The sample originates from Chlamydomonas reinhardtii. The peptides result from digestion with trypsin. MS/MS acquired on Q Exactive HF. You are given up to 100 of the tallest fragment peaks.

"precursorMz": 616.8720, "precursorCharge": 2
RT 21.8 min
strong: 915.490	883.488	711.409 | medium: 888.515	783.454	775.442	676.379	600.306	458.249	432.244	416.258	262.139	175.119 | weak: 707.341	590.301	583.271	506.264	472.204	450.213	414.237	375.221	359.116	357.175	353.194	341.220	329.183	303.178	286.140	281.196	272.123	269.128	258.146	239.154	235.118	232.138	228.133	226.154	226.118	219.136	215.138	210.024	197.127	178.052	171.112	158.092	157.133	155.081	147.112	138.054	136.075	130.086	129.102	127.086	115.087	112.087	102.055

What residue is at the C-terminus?
The residue is lysine (K).

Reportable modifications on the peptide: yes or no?
No modifications to list.

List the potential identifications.
GITGPHIVITPK
Probability: 95%

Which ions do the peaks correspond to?
| m/z | ion |
|---|---|
| 129.102 | y(1)-H2O |
| 130.086 | y(1)-NH3 |
| 147.112 | y(1) |
| 171.112 | b(2) |
| 226.154 | y(2)-H2O |
| 329.183 | b(4) |
| 676.379 | b(7) |
| 775.442 | b(8) |
| 888.515 | b(9) |

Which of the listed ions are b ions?
b2, b4, b7, b8 and b9.

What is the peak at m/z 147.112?
What appears at m/z 147.112 is y(1), namely the last residue (K), charge 1+.

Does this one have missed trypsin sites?
Zero missed sites.

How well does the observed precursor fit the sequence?
The expected m/z is 616.8717, making the error +0.5 ppm.